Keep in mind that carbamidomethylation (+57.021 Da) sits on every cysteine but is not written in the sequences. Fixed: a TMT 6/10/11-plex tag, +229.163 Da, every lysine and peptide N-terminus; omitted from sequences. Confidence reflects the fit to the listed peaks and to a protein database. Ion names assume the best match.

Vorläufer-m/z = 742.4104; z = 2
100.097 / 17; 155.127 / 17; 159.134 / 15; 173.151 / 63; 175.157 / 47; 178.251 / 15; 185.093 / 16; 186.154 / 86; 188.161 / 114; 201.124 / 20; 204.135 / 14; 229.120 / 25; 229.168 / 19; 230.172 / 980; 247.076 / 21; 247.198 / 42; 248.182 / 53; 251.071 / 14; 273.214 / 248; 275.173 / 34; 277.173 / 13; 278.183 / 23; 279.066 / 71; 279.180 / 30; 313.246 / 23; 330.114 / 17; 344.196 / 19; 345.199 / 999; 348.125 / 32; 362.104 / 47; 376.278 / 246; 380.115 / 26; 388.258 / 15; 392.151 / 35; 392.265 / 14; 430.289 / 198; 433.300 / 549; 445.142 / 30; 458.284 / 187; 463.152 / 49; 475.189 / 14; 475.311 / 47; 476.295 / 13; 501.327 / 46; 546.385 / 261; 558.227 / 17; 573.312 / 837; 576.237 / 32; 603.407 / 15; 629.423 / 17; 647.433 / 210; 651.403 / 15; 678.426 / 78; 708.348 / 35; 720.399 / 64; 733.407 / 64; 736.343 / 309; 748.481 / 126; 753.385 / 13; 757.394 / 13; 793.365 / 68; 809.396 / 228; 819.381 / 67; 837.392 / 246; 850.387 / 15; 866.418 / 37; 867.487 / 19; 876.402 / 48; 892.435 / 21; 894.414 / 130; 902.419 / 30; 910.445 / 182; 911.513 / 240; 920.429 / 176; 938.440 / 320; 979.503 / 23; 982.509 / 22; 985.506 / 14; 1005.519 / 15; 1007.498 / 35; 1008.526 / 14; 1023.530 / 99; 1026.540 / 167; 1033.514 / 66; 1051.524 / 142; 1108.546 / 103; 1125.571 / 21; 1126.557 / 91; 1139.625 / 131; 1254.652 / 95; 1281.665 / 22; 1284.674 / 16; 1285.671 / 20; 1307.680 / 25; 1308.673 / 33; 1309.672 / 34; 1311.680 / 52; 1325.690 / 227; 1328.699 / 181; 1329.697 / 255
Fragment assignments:
* 376.28 = y1 +K
* 433.30 = y2 +G
* 546.39 = y3 +L
* 647.43 = y4 +T
* 748.48 = y5 +T
* 911.51 = y6 +M[Dioxidation]
* 1026.54 = y7 +D
* 1139.63 = y8 +I
* 345.20 = b1 +D
* 458.28 = b2 +I
* 573.31 = b3 +D
* 736.34 = b4 +M[Dioxidation]
* 837.39 = b5 +T
* 938.44 = b6 +T
* 1051.52 = b7 +L
* 1108.55 = b8 +G
* 629.42 = y4-H2O
* 1008.53 = y7-H2O
* 819.38 = b5-H2O
* 920.43 = b6-H2O
* 1033.51 = b7-H2O
* 430.29 = a2
* 708.35 = a4
* 809.40 = a5
* 910.45 = a6
* 1023.53 = a7
* 733.41 = p-H2O^2
* 201.12 = internal ID-CO
* 229.12 = internal ID
* 251.07 = internal DM[Dioxidation]-CO
* 279.07 = internal DM[Dioxidation]
* 362.10 = internal DM[Dioxidation]T-H2O
* 380.12 = internal DM[Dioxidation]T
* 392.15 = internal IDM[Dioxidation]
* 230.17 = tag ion
Interpretation: DIDM[Dioxidation]TTLGK
Probability: 90%
Monoisotopic mass: 1482.8005 Da | Precursor mass error: +3.8 ppm | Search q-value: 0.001 | Protein match: Putative cell wall binding repeat 2-containing protein (Dhaf_4483, B8FWI6) | Residues: 780-788

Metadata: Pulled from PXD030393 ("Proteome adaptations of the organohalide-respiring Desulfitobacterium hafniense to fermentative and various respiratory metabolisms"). Derived from Desulfitobacterium hafniense DCB-2. Recorded for this sample: strain: DCB-2; material: cells; extract: OFF-Gel peptide fraction; fraction: 01. The sample was digested using trypsin. Instrument used: Orbitrap Fusion Lumos. Fragmentation used: HCD.